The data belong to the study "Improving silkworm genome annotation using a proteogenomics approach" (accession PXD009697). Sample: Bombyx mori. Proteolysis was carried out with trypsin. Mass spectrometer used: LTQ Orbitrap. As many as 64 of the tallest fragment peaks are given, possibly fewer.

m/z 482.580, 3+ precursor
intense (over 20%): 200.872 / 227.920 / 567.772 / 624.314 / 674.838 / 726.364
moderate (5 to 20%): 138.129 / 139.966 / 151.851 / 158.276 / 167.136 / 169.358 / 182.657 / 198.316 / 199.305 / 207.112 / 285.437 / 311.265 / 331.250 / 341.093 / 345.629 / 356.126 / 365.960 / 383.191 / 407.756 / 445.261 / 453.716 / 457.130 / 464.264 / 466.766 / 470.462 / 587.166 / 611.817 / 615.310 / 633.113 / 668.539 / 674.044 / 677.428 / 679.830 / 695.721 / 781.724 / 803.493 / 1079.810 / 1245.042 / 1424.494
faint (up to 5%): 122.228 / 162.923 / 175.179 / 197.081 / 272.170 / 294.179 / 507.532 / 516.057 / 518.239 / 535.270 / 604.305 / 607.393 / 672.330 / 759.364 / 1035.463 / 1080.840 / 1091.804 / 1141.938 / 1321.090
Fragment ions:
- y5, 535.270
- y6 +H, 672.330
- y7 +S, 759.364
- y8 2+ +F, 453.716
- y9 +E, 1035.463
- y9 2+, 518.239
- y10 2+ +V, 567.772
- y11 2+ +I, 624.314
- y12 2+ +T, 674.838
- y11-H2O 2+, 615.310
- b3-H2O, 294.179
Sequences that fit: {"PTIVEFSHETASK": "almost certain"}
Molecular formula: C64H100N16O22; Share of listed intensity explained: 19%; Protein match: Protein disulfide-isomerase (PDI, Q9GPH2); Residues: 233-245; Taxon: Bombyx mori; Termini: one end was not made by the enzyme